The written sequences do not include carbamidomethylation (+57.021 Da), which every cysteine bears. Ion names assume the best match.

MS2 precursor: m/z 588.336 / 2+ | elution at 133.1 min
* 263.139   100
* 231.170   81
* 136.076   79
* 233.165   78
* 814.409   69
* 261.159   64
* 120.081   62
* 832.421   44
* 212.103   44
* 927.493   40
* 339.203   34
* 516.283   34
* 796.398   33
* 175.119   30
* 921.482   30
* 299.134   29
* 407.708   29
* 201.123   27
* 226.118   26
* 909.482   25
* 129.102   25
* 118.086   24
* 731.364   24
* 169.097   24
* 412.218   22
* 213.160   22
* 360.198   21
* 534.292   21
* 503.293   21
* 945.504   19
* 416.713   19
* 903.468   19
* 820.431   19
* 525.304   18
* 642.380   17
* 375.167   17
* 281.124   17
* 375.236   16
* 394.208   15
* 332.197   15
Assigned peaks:
118.09 → y1
231.17 → y2
642.38 → y6
261.16 → b2
332.20 → b3
534.29 → b5
832.42 → b8
945.50 → b9
213.16 → y2-H2O
516.28 → b5-H2O
814.41 → b8-H2O
927.49 → b9-H2O
233.17 → a2
201.12 → SL internal
212.10 → PN internal
281.12 → PNS-H2O internal
299.13 → PNS internal
412.22 → PNSL internal
525.30 → PNSLL internal
120.08 → imm(F)
Peptide: FLATTPNSLLV (very strong, 99%)
Chemical formula: C55H90N12O16
Bond coverage: 6 of 10
Source protein: Fibronectin (FN1, P02751)
Position in protein: 2002-2012
Protein's organism: Homo sapiens
Neutral mass: 1174.657 Da
Peptide ends: one end was not made by the enzyme

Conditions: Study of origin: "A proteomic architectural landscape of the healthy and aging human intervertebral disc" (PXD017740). Sample species: Homo sapiens. Conditions of this sample: material: intervertebral disc; extract: 4M guanidine hydrochloride extract, tryptic peptides; fraction: high pH reversed-phase fraction 2. The protease used was trypsin. Instrument and fragmentation method: Orbitrap Fusion Lumos, HCD.